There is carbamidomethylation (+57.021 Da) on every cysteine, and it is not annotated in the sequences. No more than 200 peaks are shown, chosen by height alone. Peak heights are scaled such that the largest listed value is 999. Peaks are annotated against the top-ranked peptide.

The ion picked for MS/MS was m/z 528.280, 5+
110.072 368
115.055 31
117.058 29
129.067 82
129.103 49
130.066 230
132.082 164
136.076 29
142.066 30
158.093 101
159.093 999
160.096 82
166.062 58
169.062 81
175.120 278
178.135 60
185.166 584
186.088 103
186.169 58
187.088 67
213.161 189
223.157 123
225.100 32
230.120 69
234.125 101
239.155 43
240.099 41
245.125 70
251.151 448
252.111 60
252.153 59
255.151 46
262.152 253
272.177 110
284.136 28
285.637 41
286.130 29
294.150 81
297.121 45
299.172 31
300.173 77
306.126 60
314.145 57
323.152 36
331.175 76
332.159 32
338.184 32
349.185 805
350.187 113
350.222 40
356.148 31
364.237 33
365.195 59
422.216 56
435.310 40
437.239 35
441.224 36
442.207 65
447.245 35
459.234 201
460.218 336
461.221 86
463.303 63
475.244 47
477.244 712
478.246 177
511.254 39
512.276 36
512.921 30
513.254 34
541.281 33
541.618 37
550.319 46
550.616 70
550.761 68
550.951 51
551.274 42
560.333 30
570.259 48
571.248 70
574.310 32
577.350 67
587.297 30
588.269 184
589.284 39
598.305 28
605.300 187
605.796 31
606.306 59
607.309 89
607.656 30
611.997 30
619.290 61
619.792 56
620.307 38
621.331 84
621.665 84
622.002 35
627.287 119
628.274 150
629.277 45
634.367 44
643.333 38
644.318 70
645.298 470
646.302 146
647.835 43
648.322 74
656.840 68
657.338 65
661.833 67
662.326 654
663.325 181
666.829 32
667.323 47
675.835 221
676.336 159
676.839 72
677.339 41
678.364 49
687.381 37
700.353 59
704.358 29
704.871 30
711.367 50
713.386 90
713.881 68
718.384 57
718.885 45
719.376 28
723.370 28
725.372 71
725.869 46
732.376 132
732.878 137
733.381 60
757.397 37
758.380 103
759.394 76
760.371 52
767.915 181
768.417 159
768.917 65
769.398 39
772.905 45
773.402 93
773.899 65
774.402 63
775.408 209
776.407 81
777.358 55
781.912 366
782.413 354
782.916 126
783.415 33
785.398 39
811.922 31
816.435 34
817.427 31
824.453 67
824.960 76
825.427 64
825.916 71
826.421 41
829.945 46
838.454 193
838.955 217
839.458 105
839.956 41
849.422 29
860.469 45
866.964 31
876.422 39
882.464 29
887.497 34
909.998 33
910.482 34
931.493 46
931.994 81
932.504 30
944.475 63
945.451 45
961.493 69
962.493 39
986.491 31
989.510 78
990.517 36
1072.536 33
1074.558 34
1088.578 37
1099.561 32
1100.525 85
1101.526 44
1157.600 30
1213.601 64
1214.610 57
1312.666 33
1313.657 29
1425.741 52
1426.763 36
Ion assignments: 175.120 (y1), 262.152 (y2), 349.185 (y3), 477.244 (y4), 605.300 (y5), 662.326 (y6), 775.408 (y7), 961.493 (y8), 725.372 (y19³⁺), 213.161 (b2), 463.303 (b4), 577.350 (b5), 634.367 (b6), 860.469 (b8), 989.510 (b9), 1088.578 (b10), 1312.666 (b12), 656.840 (b12²⁺), 713.386 (b13²⁺), 781.912 (b14²⁺), 838.454 (b15²⁺), 931.493 (b16²⁺), 621.331 (b16³⁺), 158.093 (y1-NH3), 245.125 (y2-NH3), 331.175 (y3-H2O), 332.159 (y3-NH3), 459.234 (y4-H2O), 460.218 (y4-NH3), 230.120 (y4-H2O²⁺), 587.297 (y5-H2O), 294.150 (y5-H2O²⁺), 644.318 (y6-H2O), 645.298 (y6-NH3), 323.152 (y6-NH3²⁺), 757.397 (y7-H2O), 758.380 (y7-NH3), 1157.600 (b11-H2O), 647.835 (b12-H2O²⁺), 648.322 (b12-NH3²⁺), 704.871 (b13-NH3²⁺), 772.905 (b14-H2O²⁺), 773.402 (b14-NH3²⁺), 829.945 (b15-NH3²⁺), 185.166 (a2), 435.310 (a4), 186.088 (int(GQ)), 223.157 (int(LH-CO)), 225.100 (int(SH)), 251.151 (int(LH)), 252.111 (int(HN)), 272.177 (int(LW-CO)), 299.172 (int(IGQ)), 300.173 (int(LW)), 314.145 (int(GQQ)), 338.184 (int(SHL)), 350.222 (int(VLH)), 356.148 (int(PEE)), 364.237 (int(LHL)), 365.195 (int(LHN)), 422.216 (int(LHNG)), 475.244 (int(SHLH)), 550.319 (int(LHLW)), 110.072 (imm. H), 159.093 (imm. W), 160.096 (imm. W 13C), 186.169 (a2 13C), 252.153 (int(LH) 13C), 350.187 (y3 13C), 461.221 (y4-NH3 13C), 478.246 (y4 13C), 606.306 (y5 13C), 621.665 (b16³⁺ 13C), 622.002 (b16³⁺ 13C2), 646.302 (y6-NH3 13C), 657.338 (b12²⁺ 13C), 663.325 (y6 13C), 713.881 (b13²⁺ 13C), 773.899 (b14-NH3²⁺ 13C), 774.402 (b14-NH3²⁺ 13C2), 776.407 (y7 13C), 782.413 (b14²⁺ 13C), 782.916 (b14²⁺ 13C2), 783.415 (b14²⁺ 13C3), 838.955 (b15²⁺ 13C), 839.458 (b15²⁺ 13C2), 839.956 (b15²⁺ 13C3), 931.994 (b16²⁺ 13C), 962.493 (y8 13C), 990.517 (b9 13C)
Peptide candidates:
1) LVLHNGPEEVSHLHLWIGQQSSR at M+1 (prob. 0.90)
Modified residues: none
Share of listed intensity explained: 66%
Measured neutral mass: 2636.364 Da (M+1 peak)
Order not fixed by the main ion series: L1-V2, L3-H4, P7-E8, S11-H12

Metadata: Material from Homo sapiens was analysed. MS/MS fragmentation: HCD.